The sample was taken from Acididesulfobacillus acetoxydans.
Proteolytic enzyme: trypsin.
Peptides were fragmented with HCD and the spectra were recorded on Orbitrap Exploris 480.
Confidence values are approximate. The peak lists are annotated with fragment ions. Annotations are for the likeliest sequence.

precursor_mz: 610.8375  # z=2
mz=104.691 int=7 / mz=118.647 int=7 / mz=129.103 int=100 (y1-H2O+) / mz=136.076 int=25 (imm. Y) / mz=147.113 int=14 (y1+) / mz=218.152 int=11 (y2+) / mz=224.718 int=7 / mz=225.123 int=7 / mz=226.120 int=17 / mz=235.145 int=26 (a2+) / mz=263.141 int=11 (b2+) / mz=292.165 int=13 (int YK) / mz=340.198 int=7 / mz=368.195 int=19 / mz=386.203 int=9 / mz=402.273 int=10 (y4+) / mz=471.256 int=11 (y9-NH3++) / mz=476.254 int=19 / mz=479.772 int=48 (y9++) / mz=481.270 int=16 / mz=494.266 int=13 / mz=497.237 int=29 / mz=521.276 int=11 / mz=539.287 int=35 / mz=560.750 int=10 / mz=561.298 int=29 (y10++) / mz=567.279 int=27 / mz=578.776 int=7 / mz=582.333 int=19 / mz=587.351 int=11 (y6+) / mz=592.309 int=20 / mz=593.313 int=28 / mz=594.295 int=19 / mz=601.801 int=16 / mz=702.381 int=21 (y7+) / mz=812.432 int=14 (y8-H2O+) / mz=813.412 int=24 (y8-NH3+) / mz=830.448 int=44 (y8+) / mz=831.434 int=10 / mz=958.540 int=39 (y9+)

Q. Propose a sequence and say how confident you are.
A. VYKQDGQLAAK 99%

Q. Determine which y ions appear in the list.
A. y1, y2, y4, y6, y7, y8, y9 and y10.

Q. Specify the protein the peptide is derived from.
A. HotDog domain protein (DEACI_2640, A0A8S0WZJ6), residues 104 to 114.

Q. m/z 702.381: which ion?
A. The ion y7+ gives the peak at m/z 702.381; it corresponds to the last 7 residues (DGQLAAK), charge 1+.

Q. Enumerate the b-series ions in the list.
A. b2.